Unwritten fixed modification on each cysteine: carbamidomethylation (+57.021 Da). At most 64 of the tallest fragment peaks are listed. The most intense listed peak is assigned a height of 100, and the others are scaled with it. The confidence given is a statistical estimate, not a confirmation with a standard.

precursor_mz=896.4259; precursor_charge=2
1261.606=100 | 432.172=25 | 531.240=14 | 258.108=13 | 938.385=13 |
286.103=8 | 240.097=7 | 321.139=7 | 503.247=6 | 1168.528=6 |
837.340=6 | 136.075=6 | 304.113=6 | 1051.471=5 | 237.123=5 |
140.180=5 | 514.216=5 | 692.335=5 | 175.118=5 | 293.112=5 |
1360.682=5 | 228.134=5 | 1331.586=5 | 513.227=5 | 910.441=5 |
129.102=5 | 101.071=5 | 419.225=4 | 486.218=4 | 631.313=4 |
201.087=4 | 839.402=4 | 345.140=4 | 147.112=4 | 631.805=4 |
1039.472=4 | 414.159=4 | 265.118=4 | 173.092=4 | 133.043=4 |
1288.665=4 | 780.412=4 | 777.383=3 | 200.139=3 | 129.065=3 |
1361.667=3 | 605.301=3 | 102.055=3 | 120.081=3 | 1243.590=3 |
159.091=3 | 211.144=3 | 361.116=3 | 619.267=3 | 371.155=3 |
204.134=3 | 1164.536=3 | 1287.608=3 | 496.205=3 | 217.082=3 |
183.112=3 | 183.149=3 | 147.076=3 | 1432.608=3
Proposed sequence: SSEQVPLLTSMGEEER
Estimated confidence: 0.99
Alternative assignments: n/a
Modified residues: none
Chemical formula: C73H122N20O30S
Theoretical neutral mass: 1790.8356 Da
Precursor error: +0.9 ppm
Share of listed intensity explained: 65%
Bond coverage: 8 of 15
Ions assigned:
1261.606,y11
432.172,b4
531.240,b5
258.108,internal EQ
938.385,y8
286.103,b3-H2O
240.097,internal EQ-H2O
503.247,a5
837.340,y7
304.113,b3
1051.471,y9
514.216,b5-NH3
175.118,y1
1360.682,y12
228.134,internal QV
513.227,b5-H2O
101.071,Q immonium
631.313,y11++
345.140,internal SEQ
414.159,b4-H2O
200.139,internal QV-CO
102.055,E immonium
1243.590,y11-H2O
211.144,internal PL
619.267,y5
217.082,internal SE
183.149,internal PL-CO
147.076,a2

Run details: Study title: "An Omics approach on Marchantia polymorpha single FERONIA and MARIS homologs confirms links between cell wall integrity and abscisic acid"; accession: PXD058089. Source organism: Marchantia polymorpha. Conditions of this sample: run type: fraction series; material: thallus with rhizoids; pooled conditions: Tak-1, Tak-2, Mpfer-1, Mpmri-1; extract: strong cation exchange fractionation; fraction: SCX fraction 5. Digestion of the proteins employed trypsin. Instrument: Q Exactive Plus, HCD.